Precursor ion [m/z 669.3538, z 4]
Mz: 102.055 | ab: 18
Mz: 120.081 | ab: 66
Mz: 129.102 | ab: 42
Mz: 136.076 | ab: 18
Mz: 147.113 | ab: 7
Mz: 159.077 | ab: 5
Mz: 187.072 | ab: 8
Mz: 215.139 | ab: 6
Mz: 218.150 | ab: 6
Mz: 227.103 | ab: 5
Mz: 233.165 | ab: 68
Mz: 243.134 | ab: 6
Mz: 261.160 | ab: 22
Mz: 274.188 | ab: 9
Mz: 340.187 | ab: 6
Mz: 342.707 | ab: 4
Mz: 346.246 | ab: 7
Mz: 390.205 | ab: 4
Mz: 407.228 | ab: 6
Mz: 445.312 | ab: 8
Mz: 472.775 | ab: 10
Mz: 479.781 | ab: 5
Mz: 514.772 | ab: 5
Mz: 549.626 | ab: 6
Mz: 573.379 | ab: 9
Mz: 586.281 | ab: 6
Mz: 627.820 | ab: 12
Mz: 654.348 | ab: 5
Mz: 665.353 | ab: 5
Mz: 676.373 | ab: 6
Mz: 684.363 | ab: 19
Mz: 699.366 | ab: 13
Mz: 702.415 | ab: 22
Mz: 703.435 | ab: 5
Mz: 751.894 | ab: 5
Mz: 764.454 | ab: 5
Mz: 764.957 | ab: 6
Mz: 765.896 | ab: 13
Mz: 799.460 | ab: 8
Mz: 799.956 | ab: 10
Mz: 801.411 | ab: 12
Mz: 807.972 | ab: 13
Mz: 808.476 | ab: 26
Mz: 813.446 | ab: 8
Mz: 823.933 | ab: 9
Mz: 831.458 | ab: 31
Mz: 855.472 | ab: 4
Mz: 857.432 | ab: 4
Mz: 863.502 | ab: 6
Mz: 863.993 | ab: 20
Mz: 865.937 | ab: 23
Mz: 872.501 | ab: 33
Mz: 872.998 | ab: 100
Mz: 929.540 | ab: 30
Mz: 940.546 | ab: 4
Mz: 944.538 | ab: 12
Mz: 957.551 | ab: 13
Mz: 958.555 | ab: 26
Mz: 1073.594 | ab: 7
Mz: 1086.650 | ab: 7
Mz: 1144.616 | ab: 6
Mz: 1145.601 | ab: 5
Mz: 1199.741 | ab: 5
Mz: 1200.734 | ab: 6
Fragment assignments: y1 +K = 147.113, y2 +A = 218.150, y3 +K = 346.246, y4 +V = 445.312, y5 +Q = 573.379, y6 +E = 702.415, y7 +E = 831.458, y8 +I = 944.538, y8++ = 472.775, y9 +E = 1073.594, y10 +A = 1144.616, y11++ +Y = 654.348, y14++ +PEL = 823.933, y14+++ = 549.626, b2 +DA = 187.072, b6 = 586.281, b7 +L = 699.366, b10++ +KSN = 514.772, b12++ +PE = 627.820, b13++ +L = 684.363, b14++ +Y = 765.896, b15++ +A = 801.411, b16++ +E = 865.937, y1-H2O = 129.102, y6-H2O++ = 342.707, y7-H2O = 813.446, y7-H2O++ = 407.228, a2 = 159.077, internal-PEL = 340.187, imm. E = 102.055, imm. Y = 136.076
Best match: DAAKEALKSNPELYAEIEEQVKAK (0.99)
Modifications: none | Calculated mass: 2673.3861 Da | Mass error: -0.0 ppm | Matched intensity: 40% | Source protein: Protein RecA (recA, B2UPW5) | Location: 316-339 | Species: Akkermansia muciniphila | Precursor neutral mass: 2673.386 Da | Residues whose order the peaks leave open: D1-A2, A3-A6, K8-N10, P11-E12

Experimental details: This one is from Akkermansia muciniphila ATCC BAA-835. Enzymatic digestion was performed using trypsin. Instrument: Orbitrap Exploris 480 (fragmentation by HCD).